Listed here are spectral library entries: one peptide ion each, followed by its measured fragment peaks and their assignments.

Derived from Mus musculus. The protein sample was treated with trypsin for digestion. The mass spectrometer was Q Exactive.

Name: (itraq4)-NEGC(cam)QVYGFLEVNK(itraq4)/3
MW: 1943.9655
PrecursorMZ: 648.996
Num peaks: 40
110.0710 17
120.0810 75 imm(F)
136.0760 70 imm(Y)
143.1030 13
143.1090 15
145.1090 47 intact tag
175.1190 47
243.1340 15 int LE
256.1900 24
258.1930 22
291.2150 64 y1+
305.1400 23
369.2740 78
373.2200 38
388.2310 16 y2-NH3+
405.2580 70 y2+
440.3470 28
445.2160 17 b3+
468.3420 87
474.2680 17
502.2630 53
504.3260 54 y3+
514.2380 17
521.3200 13
549.2610 24
549.3160 41
605.2470 30 b4+
615.3580 16 y4-H2O+
621.3370 15
622.2750 22
633.3690 50 y4+
705.3100 17 a5+
733.3060 100 b5+
746.4530 23 y5+
804.3790 17 a6+
832.3750 66 b6+
950.5430 19 y7+
995.4400 13 b7+
1052.4600 34 b8+
1151.5649 42
Confidence: high, 99%

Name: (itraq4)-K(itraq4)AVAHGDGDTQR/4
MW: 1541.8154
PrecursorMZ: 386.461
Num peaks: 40
110.0710 100 imm(H)
127.0500 6
145.1090 18 intact tag
158.0920 10 y1-NH3+
163.1180 29
173.0550 5 int GD
175.1190 33 y1+
179.0640 5
195.0870 8 int HG
195.1570 8
209.1560 8 b1++
228.1820 5
230.1130 6 int TQ
230.6770 11
238.0790 5
244.6740 13 b2++
256.5090 21
265.8400 8 b5+++
280.2120 43
286.1510 9 y2-NH3+
290.1600 5
291.2140 21
293.7170 11
294.2090 33 b3++
303.1760 7 y2+
315.7300 7
323.1900 6 b7+++
325.1650 14
329.7280 36 b4++
404.2250 29 y3+
488.3430 5 b2+
489.2770 15
559.4170 4 a3+
576.2730 16 y5+
587.4120 9 b3+
609.3130 4
626.3360 58
658.4490 5 b4+
691.2990 6 y6+
748.3190 8 y7+
Confidence: high, 99%

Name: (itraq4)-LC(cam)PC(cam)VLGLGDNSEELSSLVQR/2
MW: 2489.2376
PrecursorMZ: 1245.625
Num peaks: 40
145.1090 62 intact tag
175.1190 55 y1+
178.2110 27
230.1980 19 a1+
258.0910 51 int C(cam)P
258.1930 23 b1+
288.2030 100
308.1730 17
327.1130 18
350.9120 14
357.1590 24 int PC(cam)V
364.6420 13
367.1590 14
390.2290 34 a2+
402.2460 16 y3+
418.1190 27 int C(cam)PC(cam)
418.2230 82 b2+
505.2710 21
570.2670 30
584.2970 24
602.2880 25
647.3110 30 a4+
657.3000 14 b4-H2O+
675.3050 66 b4+
683.3680 25
689.3920 17 y6+
693.2940 25
746.3830 37 a5+
774.3760 30 b5+
802.4770 34 y7+
840.3660 14
931.5180 15 y8+
1136.0680 14
1147.5909 22 y10+
1190.5760 34
1261.6360 56 y11+
1433.6949 20 y13+
1434.6910 27 y13+ iso1
1603.7939 22 y15+
1717.8760 15
Confidence: high, 99%